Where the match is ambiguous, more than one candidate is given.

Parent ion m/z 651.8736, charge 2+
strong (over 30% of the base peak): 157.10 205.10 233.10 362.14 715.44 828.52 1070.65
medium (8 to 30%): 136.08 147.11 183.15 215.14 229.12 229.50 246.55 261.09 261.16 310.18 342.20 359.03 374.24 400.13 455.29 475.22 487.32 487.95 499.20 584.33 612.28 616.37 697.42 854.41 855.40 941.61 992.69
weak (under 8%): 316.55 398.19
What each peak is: y1 147.11, a2 205.10, int(VE) 229.12, b2 233.10, int(ME) 261.09, y2 261.16, int(IVE) 342.20, b3 362.14, y3 374.24, int(ELIV) 455.29, b4 475.22, y4 487.32, y5 616.37, y6 715.44, y7 828.52, y8 941.61, y9 1070.65
Sequence: TMELIVELLNK
Confidence: firm
Modified residues: none | Formula: C58H103N13O18S | Precursor error: +4.7 ppm | Share of listed intensity explained: 64% | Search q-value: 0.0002 | Stretches of unproven order: T1-M2

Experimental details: Sample conditions: organism: Plasmodium falciparum; strain: NF54; extract: streptavidin pull-down of biotinylated proteins; method: nanoLC-MS/MS Orbitrap Exploris 480 DDA positive mode. The digest was prepared with trypsin. Fragment ions were generated by HCD.